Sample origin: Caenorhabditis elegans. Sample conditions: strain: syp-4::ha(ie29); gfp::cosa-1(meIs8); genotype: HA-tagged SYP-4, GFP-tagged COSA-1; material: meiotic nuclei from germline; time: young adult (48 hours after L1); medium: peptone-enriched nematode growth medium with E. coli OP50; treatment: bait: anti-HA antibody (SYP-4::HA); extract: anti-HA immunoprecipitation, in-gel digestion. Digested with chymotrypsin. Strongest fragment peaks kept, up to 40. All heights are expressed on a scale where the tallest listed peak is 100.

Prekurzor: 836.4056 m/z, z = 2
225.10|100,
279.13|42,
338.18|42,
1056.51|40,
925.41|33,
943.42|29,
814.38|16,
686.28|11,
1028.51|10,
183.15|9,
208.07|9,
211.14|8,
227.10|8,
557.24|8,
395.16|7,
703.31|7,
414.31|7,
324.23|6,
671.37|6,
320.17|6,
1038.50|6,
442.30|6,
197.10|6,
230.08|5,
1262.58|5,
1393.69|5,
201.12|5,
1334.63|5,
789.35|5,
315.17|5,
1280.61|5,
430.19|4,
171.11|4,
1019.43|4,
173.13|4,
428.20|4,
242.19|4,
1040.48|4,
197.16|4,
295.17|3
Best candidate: SHIPGIC[+57.0215]EEKEIPY (very likely, 90%)
PTMs: carbamidomethylation on C7; Chemical formula: C74H114N18O24S; Theoretical neutral mass: 1670.7974 Da; Precursor mass error: -0.5 ppm; Explained intensity: 52%; Backbone bonds with an ion: 4 of 13; Protein match: Putative H/ACA ribonucleoprotein complex subunit 2-like protein (Y48A6B.3, Q9XXD4); Protein positions: 101-114
Peak assignments:
171.11 GI internal
183.15 IP-CO internal
197.10 a2
211.14 IP internal
225.10 b2
279.13 y2
320.17 b3-H2O
338.18 b3
428.20 PGIC[+57.0215] internal
557.24 PGIC[+57.0215]E internal
686.28 PGIC[+57.0215]EE internal
1262.58 b11-H2O
1280.61 b11
1334.63 y11
1393.69 b12